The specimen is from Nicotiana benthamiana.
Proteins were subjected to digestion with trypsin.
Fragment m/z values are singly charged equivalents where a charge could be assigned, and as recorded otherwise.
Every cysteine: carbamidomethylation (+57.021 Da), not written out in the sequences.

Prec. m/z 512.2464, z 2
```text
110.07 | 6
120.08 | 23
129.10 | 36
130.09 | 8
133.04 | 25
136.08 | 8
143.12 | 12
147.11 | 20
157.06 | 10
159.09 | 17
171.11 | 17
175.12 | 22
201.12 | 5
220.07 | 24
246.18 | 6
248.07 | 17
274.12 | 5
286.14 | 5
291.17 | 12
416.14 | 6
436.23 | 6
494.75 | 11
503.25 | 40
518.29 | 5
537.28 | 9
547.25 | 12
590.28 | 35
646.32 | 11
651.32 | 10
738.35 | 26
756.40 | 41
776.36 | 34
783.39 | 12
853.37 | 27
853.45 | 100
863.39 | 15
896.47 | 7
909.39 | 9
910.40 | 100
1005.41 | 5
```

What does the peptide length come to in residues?
Residues: 9.

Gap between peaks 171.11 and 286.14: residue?
The spacing of 115.03 matches aspartate (D), whose residue mass is 115.03.

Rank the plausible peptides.
#1 IGDSNTNFR (prob. 99%)

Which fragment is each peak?
y1 175.12; y3 436.23; y4 537.28; y5 651.32; y6 738.35; y7 853.37; y8 910.40; b2 171.11; b3 286.14; a2 143.12; parent-H2O++ 503.25; immonium F 120.08

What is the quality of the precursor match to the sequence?
Computed m/z 512.2463, giving +0.1 ppm error.